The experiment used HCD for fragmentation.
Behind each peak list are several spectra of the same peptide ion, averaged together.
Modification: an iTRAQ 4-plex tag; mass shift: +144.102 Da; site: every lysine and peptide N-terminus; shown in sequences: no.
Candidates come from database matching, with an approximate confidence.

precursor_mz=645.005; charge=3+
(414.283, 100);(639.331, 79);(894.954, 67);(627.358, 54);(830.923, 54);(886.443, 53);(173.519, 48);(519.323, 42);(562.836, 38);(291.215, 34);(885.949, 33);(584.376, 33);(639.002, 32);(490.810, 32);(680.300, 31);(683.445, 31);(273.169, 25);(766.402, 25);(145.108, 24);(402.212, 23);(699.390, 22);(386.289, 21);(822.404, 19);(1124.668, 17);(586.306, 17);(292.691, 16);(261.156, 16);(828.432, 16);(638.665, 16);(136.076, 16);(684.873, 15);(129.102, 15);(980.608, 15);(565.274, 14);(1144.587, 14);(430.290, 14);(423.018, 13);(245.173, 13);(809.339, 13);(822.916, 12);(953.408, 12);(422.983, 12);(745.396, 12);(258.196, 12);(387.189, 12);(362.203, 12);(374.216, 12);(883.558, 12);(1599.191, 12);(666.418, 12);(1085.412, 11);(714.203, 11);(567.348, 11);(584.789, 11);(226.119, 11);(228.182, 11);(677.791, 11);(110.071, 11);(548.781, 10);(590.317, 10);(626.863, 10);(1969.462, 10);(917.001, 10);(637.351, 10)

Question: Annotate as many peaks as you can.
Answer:
y1	291.22
y3	584.38
y3++	292.69
y4	683.45
y6	883.56
y7	980.61
y7++	490.81
y8++	519.32
y9	1124.67
y9++	562.84
y10++	627.36
y11++	684.87
y12++	766.40
y13++	830.92
b1	273.17
b2	402.21
b3	565.27
b4	680.30
b5	809.34
y2-NH3	430.29
y3-NH3	567.35
y4-NH3	666.42
y13-NH3++	822.40
a1	245.17
a2	374.22
p-H2O+++	639.00
p-NH3+++	639.33
immonium H	110.07
immonium Y	136.08
whole tag	145.11
y13-NH3++ isotope	822.92

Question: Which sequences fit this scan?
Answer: QEYDESGPSIVHRK [99%]

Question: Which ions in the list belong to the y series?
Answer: y1, y3, y4, y6, y7, y8, y9, y10, y11, y12 and y13.